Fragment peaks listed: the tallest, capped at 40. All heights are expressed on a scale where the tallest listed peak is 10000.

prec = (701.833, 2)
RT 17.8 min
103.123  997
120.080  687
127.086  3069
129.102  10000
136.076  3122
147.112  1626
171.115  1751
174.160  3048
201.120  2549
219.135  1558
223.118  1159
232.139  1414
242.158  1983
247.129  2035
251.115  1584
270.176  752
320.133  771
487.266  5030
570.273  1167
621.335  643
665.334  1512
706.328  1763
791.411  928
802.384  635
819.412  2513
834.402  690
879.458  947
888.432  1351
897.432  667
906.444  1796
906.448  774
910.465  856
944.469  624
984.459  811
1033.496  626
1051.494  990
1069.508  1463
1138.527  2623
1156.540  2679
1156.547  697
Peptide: GPSQAQHISYSLD (0.99)
PTMs: none
Formula: C60H91N17O22
Share of listed intensity explained: 36%
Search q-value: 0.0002
Cleavage: one end was not made by the enzyme
Identified fragments: 127.086 = a2, 136.076 = Imm-Y, 247.129 = y2, 706.328 = b7, 802.384 = b8-NH3, 819.412 = b8, 834.402 = y7, 888.432 = b9-H2O, 906.444 = b9, 1033.496 = y9, 1051.494 = b10-H2O, 1069.508 = b10, 1138.527 = b11-H2O, 1156.540 = b11

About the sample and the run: Proteins were subjected to digestion with trypsin.